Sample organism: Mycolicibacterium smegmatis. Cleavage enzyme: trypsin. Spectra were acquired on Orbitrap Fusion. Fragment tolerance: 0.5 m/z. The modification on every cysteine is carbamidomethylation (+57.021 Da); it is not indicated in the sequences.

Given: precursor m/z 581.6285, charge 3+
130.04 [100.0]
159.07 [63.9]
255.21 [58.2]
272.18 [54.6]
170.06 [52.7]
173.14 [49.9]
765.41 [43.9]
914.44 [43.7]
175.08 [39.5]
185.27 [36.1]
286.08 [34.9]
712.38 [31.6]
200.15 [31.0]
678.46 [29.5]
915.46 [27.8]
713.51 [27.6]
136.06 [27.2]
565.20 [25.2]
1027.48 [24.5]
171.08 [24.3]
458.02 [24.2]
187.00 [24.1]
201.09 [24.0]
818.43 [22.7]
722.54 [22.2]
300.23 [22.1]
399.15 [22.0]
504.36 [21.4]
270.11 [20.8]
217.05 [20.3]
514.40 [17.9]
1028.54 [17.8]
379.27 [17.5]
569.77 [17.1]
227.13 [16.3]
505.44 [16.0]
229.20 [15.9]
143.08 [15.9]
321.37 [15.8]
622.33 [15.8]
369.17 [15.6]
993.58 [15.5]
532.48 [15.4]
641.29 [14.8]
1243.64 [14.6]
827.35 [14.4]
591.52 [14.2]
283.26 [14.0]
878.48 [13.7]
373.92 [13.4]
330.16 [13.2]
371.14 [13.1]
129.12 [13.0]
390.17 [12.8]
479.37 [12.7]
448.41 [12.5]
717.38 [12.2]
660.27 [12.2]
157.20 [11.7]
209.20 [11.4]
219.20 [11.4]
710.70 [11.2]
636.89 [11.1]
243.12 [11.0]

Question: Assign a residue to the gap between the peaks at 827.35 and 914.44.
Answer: Delta = 87.09; match: serine (S) (residue mass 87.03).

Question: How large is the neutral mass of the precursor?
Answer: 1741.864 Da, calculated as (m/z − 1.00728) × 3.

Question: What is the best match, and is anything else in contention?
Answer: WLSLSELSDAHSLER [99%]

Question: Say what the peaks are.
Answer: 175.08 [y1] | 209.20 [y3^2] | 504.36 [y4] | 641.29 [y5] | 321.37 [y5^2] | 712.38 [y6] | 827.35 [y7] | 914.44 [y8] | 458.02 [y8^2] | 1027.48 [y9] | 514.40 [y9^2] | 1243.64 [y11] | 622.33 [y11^2] | 722.54 [y13^2] | 300.23 [b2] | 399.15 [y3-H2O] | 369.17 [b3-H2O] | 272.18 [a2] | 159.07 [imm. W] | 915.46 [y8 M+1] | 1028.54 [y9 M+1]

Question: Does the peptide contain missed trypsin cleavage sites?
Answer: No.